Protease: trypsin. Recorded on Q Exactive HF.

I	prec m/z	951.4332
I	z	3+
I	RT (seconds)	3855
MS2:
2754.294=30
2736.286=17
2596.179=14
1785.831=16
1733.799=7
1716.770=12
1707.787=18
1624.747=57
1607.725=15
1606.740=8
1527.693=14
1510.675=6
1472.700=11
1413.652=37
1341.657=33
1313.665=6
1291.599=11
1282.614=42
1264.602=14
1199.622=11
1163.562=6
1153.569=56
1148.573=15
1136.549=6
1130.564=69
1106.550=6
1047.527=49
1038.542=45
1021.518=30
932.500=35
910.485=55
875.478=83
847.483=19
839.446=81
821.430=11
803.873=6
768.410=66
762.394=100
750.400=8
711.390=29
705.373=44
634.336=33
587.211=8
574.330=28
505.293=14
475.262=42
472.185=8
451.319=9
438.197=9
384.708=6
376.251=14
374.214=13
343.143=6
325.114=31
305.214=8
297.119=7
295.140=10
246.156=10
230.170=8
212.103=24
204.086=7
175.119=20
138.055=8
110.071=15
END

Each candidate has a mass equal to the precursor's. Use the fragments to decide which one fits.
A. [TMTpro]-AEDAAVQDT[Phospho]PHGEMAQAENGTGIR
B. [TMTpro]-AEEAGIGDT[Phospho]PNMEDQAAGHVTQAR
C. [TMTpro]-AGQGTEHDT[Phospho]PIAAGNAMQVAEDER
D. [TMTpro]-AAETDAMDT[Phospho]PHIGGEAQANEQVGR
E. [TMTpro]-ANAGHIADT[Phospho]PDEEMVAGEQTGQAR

Pick B, [TMTpro]-AEEAGIGDT[Phospho]PNMEDQAAGHVTQAR. Number of matched b and y ions: 4 for A, 24 for B, 2 for C, 2 for D and 4 for E.

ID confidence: 99%
Matched peaks: {"y1 +R": 175.119, "y2 +A": 246.156, "y3 +Q": 374.214, "y4 +T": 475.262, "y5 +V": 574.330, "y6 +H": 711.390, "y7 +G": 768.410, "y7^2": 384.708, "y8 +A": 839.446, "y9 +A": 910.485, "y10 +Q": 1038.542, "y11 +D": 1153.569, "y12 +E": 1282.614, "y13 +M": 1413.652, "y14 +N": 1527.693, "y15 +P": 1624.747, "b1 +[TMTpro]-A": 376.251, "b2 +E": 505.293, "b3 +E": 634.336, "b4 +A": 705.373, "b5 +G": 762.394, "b6 +I": 875.478, "b7 +G": 932.500, "b8 +D": 1047.527, "y7-18": 750.400, "y8-18": 821.430, "y10-17": 1021.518, "y11-17": 1136.549, "y12-18": 1264.602, "y14-17": 1510.675, "y15-18": 1606.740, "y15-17": 1607.725, "y15-18^2": 803.873, "y16-98": 1707.787, "b9-98": 1130.564, "b11-98": 1341.657, "b12-98": 1472.700, "b14-98": 1716.770, "a6": 847.483, "int. PN": 212.103, "int. PNM": 343.143, "int. PNME": 472.185, "int. PNMED": 587.211, "immonium H": 110.071, "intact tag": 305.214}